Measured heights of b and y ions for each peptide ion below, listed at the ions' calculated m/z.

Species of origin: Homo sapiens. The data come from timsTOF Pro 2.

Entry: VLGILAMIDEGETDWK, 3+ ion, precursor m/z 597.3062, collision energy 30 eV
270.1812 70 b3
333.1921 100 y2
383.2653 47 b4
448.2191 44 y3
490.2038 97 y8++
496.3493 39 b5
549.2667 50 y4
567.3865 44 b6
678.3093 68 y5
698.4269 59 b7
735.3308 77 y6
811.5110 35 b8
864.3734 64 y7
926.5380 75 b9
979.4003 69 y8
1055.5806 43 b10
1092.4844 61 y9
1294.5620 39 y11

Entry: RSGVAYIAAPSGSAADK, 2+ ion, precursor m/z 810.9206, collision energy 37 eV
262.1397 58 y2
333.1768 62 y3
471.2674 50 b5
548.2675 45 y6
634.3307 54 b6
635.2995 28 y7
732.3522 100 y8
747.4148 46 b7
803.3893 44 y9
818.4519 37 b8
874.4265 38 y10
889.4890 65 b9
986.5418 50 b10
987.5106 40 y11
1073.5739 38 b11
1130.5953 46 b12
1217.6273 29 b13
1221.6110 14 y13
1359.7015 41 b15
1474.7285 40 b16

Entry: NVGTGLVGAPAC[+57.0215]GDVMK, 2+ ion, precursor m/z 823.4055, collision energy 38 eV
372.1878 71 b4
429.2092 60 b5
542.2933 100 b6
549.2701 26 y5
641.3617 45 b7
698.3832 45 b8
769.4203 70 b9
877.3906 63 y8
948.4277 69 y9
1005.4492 80 y10
1097.5408 28 b12
1104.5176 90 y11
1217.6017 60 y12
1274.6232 80 y13
1368.6576 45 b15
1375.6708 47 y14
1432.6923 42 y15

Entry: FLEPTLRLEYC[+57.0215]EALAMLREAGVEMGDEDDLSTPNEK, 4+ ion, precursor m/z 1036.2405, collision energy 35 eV
261.1598 86 b2
487.2511 77 y4
487.2551 60 b4
574.2593 41 y10++
588.2988 53 y5
588.3028 41 b5
660.2835 63 y12++
675.3308 100 y6
725.8038 52 y13++
776.3792 66 b12++
788.4149 31 y7
903.4418 39 y8
903.9584 40 b15++
968.4099 54 y18++
1018.4688 43 y9
1168.5227 43 y21++
1204.1111 79 b20++
1260.5833 55 y23++
1262.5383 50 y11
1282.1560 49 b22++
1346.6772 44 b23++
1440.7083 53 b25++
1450.6002 13 y13

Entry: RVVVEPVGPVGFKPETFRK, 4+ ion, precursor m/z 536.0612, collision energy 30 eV
292.1818 20 b5++
340.7081 24 b6++
450.2823 15 y3
453.2638 23 y7++
454.3136 3 b4
526.7980 18 y8++
551.3300 12 y4
555.3087 18 y9++
583.3562 100 b5
604.8430 23 y10++
653.3693 16 y11++
680.3726 17 y5
680.4090 12 b6
681.8801 46 y12++
682.9061 15 b13++
731.4142 6 y13++
731.4324 22 b14++
777.4254 52 y6
779.4774 19 b7
779.9407 16 y14++
836.4988 7 b8
846.4776 16 b16++
905.5203 7 y7
1052.5887 8 y8
1109.6102 10 y9
1208.6786 7 y10

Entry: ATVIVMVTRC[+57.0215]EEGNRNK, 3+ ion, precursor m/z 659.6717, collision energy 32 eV
272.1605 28 b3
385.2445 14 b4
484.3130 32 b5
486.2890 14 b9++
581.7727 4 y9++
588.3212 6 y5
615.3535 7 b6
630.8256 16 b11++
632.2966 22 y10++
681.8307 14 y11++
714.4219 14 b7
717.3638 14 y6
723.8576 19 b13++
747.3510 59 y12++
796.8853 100 y13++
815.4695 7 b8
846.4064 14 y7
853.4272 27 y14++
858.9296 14 b15++
902.9615 41 y15++
915.9511 12 b16++
953.4853 14 y16++
1006.4371 7 y8

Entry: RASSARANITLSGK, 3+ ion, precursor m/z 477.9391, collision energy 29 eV
291.1663 32 y3
315.1775 5 b3
350.6961 28 b7++
402.2096 41 b4
404.2504 30 y4
407.7176 50 b8++
464.2596 34 b9++
473.2467 8 b5
505.2980 30 y5
514.7834 23 b10++
559.3198 43 y11++
571.3254 100 b11++
602.8359 41 y12++
614.8415 72 b12++
629.3478 42 b6
638.3544 3 y13++
643.3522 84 b13++
700.3849 20 b7
814.4278 24 b8
1028.5596 12 b10

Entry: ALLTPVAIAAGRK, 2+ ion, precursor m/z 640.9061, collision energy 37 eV
298.2125 12 b3
399.2602 15 b4
431.2725 11 y4
496.3130 3 b5
502.3096 16 y5
615.3937 13 y6
666.4185 7 b7
686.4308 23 y7
785.4992 11 y8
882.5519 100 y9
983.5997 16 y10
1096.6837 9 y11
1209.7678 10 y12

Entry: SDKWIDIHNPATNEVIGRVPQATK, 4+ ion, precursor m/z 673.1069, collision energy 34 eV
498.2509 78 b8++
544.3090 38 y5
555.2723 100 b9++
643.3774 69 y6
656.3726 60 y12++
706.8964 77 y13++
745.3515 44 b6
790.9414 73 y15++
799.4785 51 y7
811.3839 66 b14++
847.9628 57 y16++
856.4999 35 y8
858.4356 50 b7
995.4945 31 b8
1068.6525 26 y10

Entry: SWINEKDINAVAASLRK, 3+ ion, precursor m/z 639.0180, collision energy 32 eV
252.1686 16 y4++
274.1186 57 b2
303.2139 9 y2
323.2057 15 y6++
372.7400 7 y7++
387.2027 23 b3
408.2585 12 y8++
416.2980 8 y3
465.2800 13 y9++
493.7507 10 b8++
501.2456 6 b4
503.3300 33 y4
521.8220 18 y10++
550.7722 11 b9++
574.3671 49 y5
579.3355 29 y11++
586.2908 32 b10++
630.2882 11 b5
635.8250 13 b11++
643.3830 16 y12++
645.4042 100 y6
671.3435 12 b12++
706.8621 6 b13++
707.9042 11 y13++
744.4727 53 y7
758.3832 16 b6
764.9257 56 y14++
815.5098 13 y8
821.4678 86 y15++
873.4101 16 b7
884.9706 7 b16++
929.5527 13 y9
986.4942 16 b8
1042.6367 11 y10
1100.5371 3 b9
1157.6637 6 y11
1171.5742 18 b10
1270.6426 7 b11
1285.7587 2 y12

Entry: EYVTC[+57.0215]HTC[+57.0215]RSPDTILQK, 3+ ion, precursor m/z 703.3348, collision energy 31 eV
275.1714 60 y2
293.1132 100 b2
493.2293 49 b4
501.3395 33 y4
602.3872 22 y5
604.2528 79 b9++
609.3190 19 y10++
659.8428 54 y11++
728.3723 74 y12++
804.3325 24 b13++
808.3876 100 y13++
858.9114 59 y14++
860.8745 28 b14++
908.4456 87 y15++
917.4166 63 b15++
981.4459 61 b16++
989.9773 73 y16++

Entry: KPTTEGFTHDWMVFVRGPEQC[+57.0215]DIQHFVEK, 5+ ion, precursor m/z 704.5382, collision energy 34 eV
276.1554 20 y2
375.2238 41 y3
450.7505 29 y7++
557.7618 100 b10++
588.2793 88 y9++
659.3511 38 y5
787.4097 43 y6
862.4305 32 b8
921.4518 20 y15++
994.9860 21 y16++
995.4857 48 b17++
1015.5208 43 y8
1175.5514 18 y9
1300.5957 40 b11
1303.6100 36 y10